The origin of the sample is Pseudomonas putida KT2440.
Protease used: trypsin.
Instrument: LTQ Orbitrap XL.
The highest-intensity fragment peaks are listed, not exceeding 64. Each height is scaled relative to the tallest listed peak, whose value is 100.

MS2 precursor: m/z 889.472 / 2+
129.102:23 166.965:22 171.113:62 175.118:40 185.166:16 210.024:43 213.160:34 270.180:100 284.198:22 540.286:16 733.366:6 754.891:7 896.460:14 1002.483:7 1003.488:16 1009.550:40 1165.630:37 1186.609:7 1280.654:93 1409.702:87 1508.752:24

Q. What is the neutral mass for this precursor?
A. Applying (m/z − 1.00728) × 2 yields 1776.929 Da.

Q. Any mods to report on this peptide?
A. Yes, the following: deamidation on N6.

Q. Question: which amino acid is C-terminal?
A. R = arginine.

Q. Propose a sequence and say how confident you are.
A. VAVVEN[Deamidated]GVLQEVHVER
Confidence: near certain, 99%

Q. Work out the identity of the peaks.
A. 171.113 (b(2)); 175.118 (y(1)); 185.166 (int(VL-CO)); 213.160 (int(VL)); 270.180 (b(3)); 540.286 (y(4)); 754.891 (y(13) 2+); 896.460 (y(7)); 1009.550 (y(8)); 1165.630 (y(10)); 1280.654 (y(11)); 1409.702 (y(12)); 1508.752 (y(13))